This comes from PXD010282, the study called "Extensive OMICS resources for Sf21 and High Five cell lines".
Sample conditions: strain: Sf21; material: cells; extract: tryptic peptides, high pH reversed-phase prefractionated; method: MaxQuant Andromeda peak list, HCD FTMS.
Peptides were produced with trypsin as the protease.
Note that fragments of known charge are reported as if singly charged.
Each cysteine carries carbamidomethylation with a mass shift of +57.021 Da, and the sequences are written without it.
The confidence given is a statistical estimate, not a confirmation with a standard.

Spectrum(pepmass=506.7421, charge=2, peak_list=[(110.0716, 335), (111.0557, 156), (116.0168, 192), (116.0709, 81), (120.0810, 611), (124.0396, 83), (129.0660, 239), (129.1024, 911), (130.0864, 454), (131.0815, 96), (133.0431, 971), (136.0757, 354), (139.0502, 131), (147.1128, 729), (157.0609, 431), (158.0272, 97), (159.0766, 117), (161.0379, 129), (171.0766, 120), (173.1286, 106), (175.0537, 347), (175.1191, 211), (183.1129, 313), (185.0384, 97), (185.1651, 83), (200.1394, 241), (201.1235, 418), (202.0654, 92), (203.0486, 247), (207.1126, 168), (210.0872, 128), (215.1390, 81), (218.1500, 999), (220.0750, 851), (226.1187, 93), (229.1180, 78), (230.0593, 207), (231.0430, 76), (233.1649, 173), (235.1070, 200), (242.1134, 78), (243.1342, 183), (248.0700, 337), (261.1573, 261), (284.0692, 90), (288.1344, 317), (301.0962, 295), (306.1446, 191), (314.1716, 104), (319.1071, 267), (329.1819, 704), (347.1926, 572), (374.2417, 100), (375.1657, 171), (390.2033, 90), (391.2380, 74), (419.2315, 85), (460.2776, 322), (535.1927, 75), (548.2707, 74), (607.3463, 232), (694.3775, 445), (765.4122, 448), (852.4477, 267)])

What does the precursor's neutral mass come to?
Neutral mass: 1011.470 Da; formula: (m/z − 1.00728) × 2.

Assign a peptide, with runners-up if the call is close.
CSASFIEAK, 0.99

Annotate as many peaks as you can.
120.0810 -> imm. F; 129.1024 -> y1-H2O+; 130.0864 -> y1-NH3+; 131.0815 -> int SA-CO; 133.0431 -> a1+; 147.1128 -> y1+; 159.0766 -> int SA; 200.1394 -> y2-H2O+; 201.1235 -> y2-NH3+; 207.1126 -> int SF-CO; 215.1390 -> int IE-CO; 218.1500 -> y2+; 220.0750 -> a2+; 230.0593 -> b2-H2O+; 233.1649 -> int FI-CO; 235.1070 -> int SF; 243.1342 -> int IE; 248.0700 -> b2+; 261.1573 -> int FI; 288.1344 -> int ASF-H2O; 301.0962 -> b3-H2O+; 306.1446 -> int ASF; 314.1716 -> int IEA; 319.1071 -> b3+; 329.1819 -> y3-H2O+; 347.1926 -> y3+; 390.2033 -> int FIE; 419.2315 -> int ASFI; 460.2776 -> y4+; 535.1927 -> b5-H2O+; 607.3463 -> y5+; 694.3775 -> y6+; 765.4122 -> y7+; 852.4477 -> y8+

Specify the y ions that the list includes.
y1, y2, y3, y4, y5, y6, y7 and y8.

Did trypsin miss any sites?
The peptide contains none.

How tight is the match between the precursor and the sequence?
m/z (calc) = 506.7420; error = +0.1 ppm.

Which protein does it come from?
SFRICE_013970 (SFRICE_013970, A0A2H1V4K5, Spodoptera frugiperda), residues 1295 to 1303 (other genes whose proteins hold it: 1).